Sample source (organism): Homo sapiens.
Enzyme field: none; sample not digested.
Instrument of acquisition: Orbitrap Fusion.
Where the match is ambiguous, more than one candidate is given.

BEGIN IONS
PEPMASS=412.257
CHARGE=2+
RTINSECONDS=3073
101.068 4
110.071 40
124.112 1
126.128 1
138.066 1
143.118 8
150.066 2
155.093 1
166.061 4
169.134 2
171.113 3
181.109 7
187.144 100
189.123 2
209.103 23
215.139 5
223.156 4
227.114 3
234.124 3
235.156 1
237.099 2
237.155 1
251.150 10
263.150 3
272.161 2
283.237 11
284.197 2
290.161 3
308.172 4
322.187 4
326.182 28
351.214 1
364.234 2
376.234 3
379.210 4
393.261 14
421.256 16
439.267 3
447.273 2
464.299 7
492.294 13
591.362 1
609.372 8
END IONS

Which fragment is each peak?
189.12 -> y(2); 326.18 -> y(3); 439.27 -> y(4); 609.37 -> y(6); 215.14 -> b(2); 272.16 -> b(3); 171.11 -> y(2)-H2O; 308.17 -> y(3)-H2O; 421.26 -> y(4)-H2O; 187.14 -> a(2); 181.11 -> HA-CO internal; 209.10 -> HA internal; 223.16 -> IH-CO internal; 251.15 -> IH internal; 284.20 -> IGL internal; 322.19 -> IHA internal; 364.23 -> LIH internal; 110.07 -> imm. H

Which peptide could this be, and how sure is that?
1. TIGLIHAV: very strong

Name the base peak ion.
m/z 187.144, ion a(2), the first 2 residues (TI), charge 1+, minus CO.

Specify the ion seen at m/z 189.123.
m/z 189.123 is y(2): the last 2 residues (AV), charge 1+.